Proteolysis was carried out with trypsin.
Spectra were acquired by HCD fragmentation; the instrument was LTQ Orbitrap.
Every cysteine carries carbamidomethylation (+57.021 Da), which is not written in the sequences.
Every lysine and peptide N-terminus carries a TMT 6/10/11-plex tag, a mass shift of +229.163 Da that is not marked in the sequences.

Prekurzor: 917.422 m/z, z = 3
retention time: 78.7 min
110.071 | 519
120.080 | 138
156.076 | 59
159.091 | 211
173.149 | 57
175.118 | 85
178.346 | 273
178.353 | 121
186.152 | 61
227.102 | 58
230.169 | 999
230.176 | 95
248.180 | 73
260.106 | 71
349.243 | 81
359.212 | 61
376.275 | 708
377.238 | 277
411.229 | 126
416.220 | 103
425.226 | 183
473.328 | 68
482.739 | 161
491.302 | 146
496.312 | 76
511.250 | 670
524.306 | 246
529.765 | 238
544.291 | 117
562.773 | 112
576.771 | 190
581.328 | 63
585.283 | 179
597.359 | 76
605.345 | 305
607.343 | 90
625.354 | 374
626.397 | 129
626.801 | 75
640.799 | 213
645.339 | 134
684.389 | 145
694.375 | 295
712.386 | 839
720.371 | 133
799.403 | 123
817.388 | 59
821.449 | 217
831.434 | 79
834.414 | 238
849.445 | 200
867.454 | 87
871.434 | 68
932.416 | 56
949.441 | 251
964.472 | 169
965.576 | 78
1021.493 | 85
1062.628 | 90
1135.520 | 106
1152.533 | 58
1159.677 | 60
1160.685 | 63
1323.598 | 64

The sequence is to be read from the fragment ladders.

Precursor record: m/z 917.422 | charge 3+ | neutral mass 2749.244 Da.

y series read C-terminus first; origin at water plus a proton (19.018):
y1 376.275: +357.257 = K(+229.16)
y2 491.302: +115.027 = D
y3 605.345: +114.043 = N
y4 720.371: +115.026 = D
y5 834.414: +114.043 = N
y6 949.441: +115.027 = D
y7 1135.520: +186.079 = W
y9 1323.598: +188.078 = a gap (could be G + M, or S + T, in either order)
Whole peptide (MH+) minus the last y ion: 1426.65 = residues left unassigned

The b ions, taken from the N-terminus, build up from a proton (1.007):
b1 377.238: +376.231 = F with the terminal +229.16
b2 524.306: +147.068 = F
b3 625.354: +101.048 = T
b4 712.386: +87.032 = S
b5 849.445: +137.059 = H
b6 964.472: +115.027 = possibly D
b7 1021.493: +57.021 = G
b8 1152.533: +131.040 = M

b 1152.533 plus y 1323.598 differs from the neutral mass plus two protons by 275.13 = a gap (could be F + Q, in either order)

Putting the steps together: FFTSH[115.027 Da]GM[275.13 Da][188.078 Da]WDNDNDK. This is not a full sequence.

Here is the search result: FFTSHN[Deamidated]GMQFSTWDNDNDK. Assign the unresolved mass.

The gap of 115.027 is N[Deamidated], calculated 115.027.
The gap of 275.13 is QF, calculated 275.127.
The gap of 188.078 is ST, calculated 188.080.
Peptide mass: 2749.248 Da (calculated).

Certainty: near certain, 99%
Peak identities: immonium H at 110.071, immonium F at 120.080, immonium W at 159.091, tag ion at 230.169, internal-MQ at 260.106, a1 at 349.243, y1 at 376.275, b1 at 377.238, b5-H2O++ at 416.220, b5++ at 425.226, b6++ at 482.739, y2 at 491.302, a2 at 496.312, b7++ at 511.250, b2 at 524.306, b8++ at 576.771, a3 at 597.359, y3 at 605.345, b3-H2O at 607.343, b3 at 625.354, b9++ at 640.799, a4 at 684.389, b4-H2O at 694.375, b4 at 712.386, y4 at 720.371, y5-NH3 at 817.388, a5 at 821.449, b5-H2O at 831.434, y5 at 834.414, b5 at 849.445, y6-NH3 at 932.416, y6 at 949.441, b6 at 964.472, b7 at 1021.493, y7 at 1135.520, b8 at 1152.533, y9 at 1323.598